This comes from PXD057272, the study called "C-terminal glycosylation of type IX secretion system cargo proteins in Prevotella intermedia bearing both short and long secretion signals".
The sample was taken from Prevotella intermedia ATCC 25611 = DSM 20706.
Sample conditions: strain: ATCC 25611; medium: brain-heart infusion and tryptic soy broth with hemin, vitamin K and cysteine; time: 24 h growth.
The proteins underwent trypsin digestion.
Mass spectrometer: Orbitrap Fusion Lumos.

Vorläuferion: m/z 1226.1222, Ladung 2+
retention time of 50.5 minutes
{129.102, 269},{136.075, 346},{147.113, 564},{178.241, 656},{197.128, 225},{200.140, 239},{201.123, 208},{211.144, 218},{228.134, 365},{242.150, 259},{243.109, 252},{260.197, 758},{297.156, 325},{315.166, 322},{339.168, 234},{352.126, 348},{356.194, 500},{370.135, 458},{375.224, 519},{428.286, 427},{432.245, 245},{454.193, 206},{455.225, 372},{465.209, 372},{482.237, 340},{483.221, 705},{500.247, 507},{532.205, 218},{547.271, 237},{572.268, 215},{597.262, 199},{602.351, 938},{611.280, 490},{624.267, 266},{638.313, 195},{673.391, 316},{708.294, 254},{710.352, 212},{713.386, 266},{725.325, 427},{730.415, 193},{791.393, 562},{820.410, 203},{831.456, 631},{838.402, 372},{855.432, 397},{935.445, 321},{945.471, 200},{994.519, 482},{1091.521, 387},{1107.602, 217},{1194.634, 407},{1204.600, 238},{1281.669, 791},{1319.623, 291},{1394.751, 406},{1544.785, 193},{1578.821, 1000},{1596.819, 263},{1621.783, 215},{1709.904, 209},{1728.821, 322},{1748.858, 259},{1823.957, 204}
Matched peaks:
- 1578.821: y13-H2O
- 602.351: y5
- 1281.669: y11
- 260.197: y2
- 483.221: b6-NH3
- 831.456: y7
- 147.113: y1
- 375.224: y3
- 500.247: b6
- 356.194: int NLQ
- 611.280: b7-NH3
- 994.519: y8
- 370.135: b5-NH3
- 725.325: b8-NH3
- 1194.634: y10
- 1394.751: y12
- 855.432: b9
- 838.402: b9-NH3
- 228.134: int NL
- 136.075: imm(Y)
- 482.237: b6-H2O
- 297.156: int SNL-H2O
- 315.166: int SNL
- 129.102: y1-H2O
- 713.386: y6-NH3
- 1596.819: y13
- 242.150: int LQ
- 243.109: int QN
- 200.140: int NL-CO
- 1107.602: y9
- 1709.904: y14
- 201.123: int LS
- 1823.957: y15
- 730.415: y6
Best match: GAGSNLQNIW[Oxidation]LSSLYTQNIDIK
Reliability: 90%
Modified residues: oxidation on W10
Monoisotopic mass: 2450.2442 Da
Backbone bonds with an ion: 15 of 21
Measured neutral mass: 2450.230 Da